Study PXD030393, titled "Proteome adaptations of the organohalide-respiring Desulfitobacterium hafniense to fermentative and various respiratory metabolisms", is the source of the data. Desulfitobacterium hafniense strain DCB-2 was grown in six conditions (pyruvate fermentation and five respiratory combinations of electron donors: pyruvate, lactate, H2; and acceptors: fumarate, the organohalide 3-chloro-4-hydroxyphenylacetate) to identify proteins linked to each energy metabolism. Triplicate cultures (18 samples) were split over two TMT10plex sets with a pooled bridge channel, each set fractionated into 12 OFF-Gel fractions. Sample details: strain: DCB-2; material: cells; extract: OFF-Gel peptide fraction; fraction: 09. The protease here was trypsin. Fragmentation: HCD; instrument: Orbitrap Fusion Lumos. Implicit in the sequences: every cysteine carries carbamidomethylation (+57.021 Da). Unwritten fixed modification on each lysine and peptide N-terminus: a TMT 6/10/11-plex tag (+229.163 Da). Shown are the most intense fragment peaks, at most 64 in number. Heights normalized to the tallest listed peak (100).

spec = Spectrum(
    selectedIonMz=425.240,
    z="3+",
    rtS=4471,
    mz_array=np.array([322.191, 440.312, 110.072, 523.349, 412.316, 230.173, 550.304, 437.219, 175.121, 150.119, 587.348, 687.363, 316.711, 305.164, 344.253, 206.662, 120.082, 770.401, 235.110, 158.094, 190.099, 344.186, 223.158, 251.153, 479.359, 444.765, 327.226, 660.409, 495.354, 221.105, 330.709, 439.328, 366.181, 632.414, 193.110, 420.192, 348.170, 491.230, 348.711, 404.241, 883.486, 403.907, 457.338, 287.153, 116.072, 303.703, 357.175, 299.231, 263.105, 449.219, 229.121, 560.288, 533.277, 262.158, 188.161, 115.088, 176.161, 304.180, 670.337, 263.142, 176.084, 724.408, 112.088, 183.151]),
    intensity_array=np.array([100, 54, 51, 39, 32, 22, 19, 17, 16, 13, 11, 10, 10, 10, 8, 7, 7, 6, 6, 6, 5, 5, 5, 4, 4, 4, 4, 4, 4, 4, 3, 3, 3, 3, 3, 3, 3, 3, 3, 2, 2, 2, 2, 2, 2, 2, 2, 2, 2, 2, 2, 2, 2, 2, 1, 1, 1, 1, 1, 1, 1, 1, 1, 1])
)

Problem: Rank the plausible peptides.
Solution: PIM[Oxidation]HLDFR
Confidence in the match: 99%

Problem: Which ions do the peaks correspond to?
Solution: 175.121 is y1, 322.191 is y2, 437.219 is y3, 550.304 is y4, 687.363 is y5, 344.186 is y5++, 327.226 is b1, 440.312 is b2, 587.348 is b3, 724.408 is b4, 158.094 is y1-NH3, 304.180 is y2-H2O, 305.164 is y2-NH3, 420.192 is y3-NH3, 533.277 is y4-NH3, 670.337 is y5-NH3, 770.401 is y6-CH4SO, 883.486 is y7-CH4SO, 523.349 is b3-CH4SO, 660.409 is b4-CH4SO, 299.231 is a1, 412.316 is a2, 403.907 is precursor-CH4SO+++, 223.158 is int(HL-CO), 229.121 is int(LD), 235.110 is int(DF-CO), 251.153 is int(HL), 263.105 is int(DF), 366.181 is int(HLD), 110.072 is Imm-H, 112.088 is Imm-R-NH3, 120.082 is Imm-F, 230.173 is cleaved tag, 404.241 is precursor-CH4SO+++ isotope